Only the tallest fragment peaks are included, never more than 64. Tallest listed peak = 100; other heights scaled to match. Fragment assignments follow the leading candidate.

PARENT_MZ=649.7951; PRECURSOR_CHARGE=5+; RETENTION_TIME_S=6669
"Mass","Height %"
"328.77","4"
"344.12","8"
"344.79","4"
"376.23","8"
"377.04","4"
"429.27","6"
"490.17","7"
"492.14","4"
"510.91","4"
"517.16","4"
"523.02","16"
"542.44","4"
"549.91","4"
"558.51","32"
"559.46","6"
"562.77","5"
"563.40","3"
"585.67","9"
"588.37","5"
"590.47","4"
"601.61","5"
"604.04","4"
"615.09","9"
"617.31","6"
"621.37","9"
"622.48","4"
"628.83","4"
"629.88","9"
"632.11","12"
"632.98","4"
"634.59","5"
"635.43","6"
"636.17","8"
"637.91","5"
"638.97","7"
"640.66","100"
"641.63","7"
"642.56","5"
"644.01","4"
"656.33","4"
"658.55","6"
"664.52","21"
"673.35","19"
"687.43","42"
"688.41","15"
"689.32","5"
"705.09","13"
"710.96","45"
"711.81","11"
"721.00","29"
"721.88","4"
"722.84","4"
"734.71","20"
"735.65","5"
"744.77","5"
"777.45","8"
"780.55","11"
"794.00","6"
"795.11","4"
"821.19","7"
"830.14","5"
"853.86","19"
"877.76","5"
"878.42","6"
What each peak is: 376.23 (y1), 590.47 (y3), 687.43 (y4), 523.02 (y5²⁺), 558.51 (y6²⁺), 780.55 (y10²⁺), 673.35 (b16³⁺), 710.96 (b17³⁺), 734.71 (b18³⁺), 853.86 (b19³⁺), 615.09 (y7²⁺ or b9-H2O²⁺), 688.41 (y4 M+1)
First choice: IAHLDLK[TMT6plex]PENILVDESLAK[TMT6plex]PTIK[TMT6plex] 99%
Modified residues: a TMT 6/10/11-plex tag on K7, a TMT 6/10/11-plex tag on K19 and a TMT 6/10/11-plex tag on K23
Theoretical neutral mass: 3243.9415 Da
Matched intensity: 36%
Backbone bonds with an ion: 7 of 22
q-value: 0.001
Protein match: Triple functional domain protein (TRIO, O75962)
Position in protein: 2911-2933

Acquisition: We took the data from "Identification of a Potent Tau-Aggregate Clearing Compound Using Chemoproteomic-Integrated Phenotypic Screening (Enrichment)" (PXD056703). The origin of the sample is Homo sapiens. Conditions of this sample: strain: SH-SY5Y; material: cell lysate; extract: streptavidin enrichment of probe-labelled proteins. Protease for the digest: trypsin. MS instrument: Orbitrap Fusion Lumos | fragmentation: CID. MS2 resolution: low (0.5 m/z tolerance).